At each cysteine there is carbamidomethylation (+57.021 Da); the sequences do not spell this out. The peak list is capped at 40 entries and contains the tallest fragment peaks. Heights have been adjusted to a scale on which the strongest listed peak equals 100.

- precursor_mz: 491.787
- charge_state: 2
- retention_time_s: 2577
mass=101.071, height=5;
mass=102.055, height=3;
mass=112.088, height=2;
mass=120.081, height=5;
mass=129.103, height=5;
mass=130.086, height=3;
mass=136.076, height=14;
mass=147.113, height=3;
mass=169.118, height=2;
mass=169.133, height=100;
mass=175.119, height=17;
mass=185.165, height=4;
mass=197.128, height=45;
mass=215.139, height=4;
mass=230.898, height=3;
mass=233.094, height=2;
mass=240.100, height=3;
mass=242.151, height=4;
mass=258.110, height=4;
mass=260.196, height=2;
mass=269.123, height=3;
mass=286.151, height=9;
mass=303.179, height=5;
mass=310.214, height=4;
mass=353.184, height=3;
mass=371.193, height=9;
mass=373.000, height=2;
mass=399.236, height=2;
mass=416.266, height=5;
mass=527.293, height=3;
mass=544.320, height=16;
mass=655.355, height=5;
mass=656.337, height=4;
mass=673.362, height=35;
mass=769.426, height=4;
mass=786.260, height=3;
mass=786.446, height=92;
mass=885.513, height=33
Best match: PVIEQIQR
Certainty: 0.99
Modified residues: none
Monoisotopic mass: 981.5607 Da
Intensity explained: 88%
Backbone bonds with an ion: 7 of 7
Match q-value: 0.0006
Observed mass: 981.559 Da
Fragment ions: 101.071 immonium Q, 102.055 immonium E, 112.088 immonium R-NH3, 169.133 a2, 175.119 y1, 197.128 b2, 240.100 EQ-H2O internal, 242.151 QI internal, 258.110 EQ internal, 286.151 y2-NH3, 303.179 y2, 310.214 b3, 353.184 IEQ-H2O internal, 371.193 IEQ internal, 399.236 y3-NH3, 416.266 y3, 527.293 y4-NH3, 544.320 y4, 655.355 y5-H2O, 656.337 y5-NH3, 673.362 y5, 769.426 y6-NH3, 786.446 y6, 885.513 y7

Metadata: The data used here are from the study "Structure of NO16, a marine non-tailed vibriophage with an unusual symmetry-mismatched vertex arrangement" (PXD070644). Organisms in this study: Vibrio anguillarum and Elsinorevirus NO16. Recorded for this sample: strain: NO16; material: purified virions; extract: S-Trap trypsin digestion; genome: MH730557. Digestion was done with trypsin. How were the spectra acquired? On Orbitrap Exploris 240, using HCD.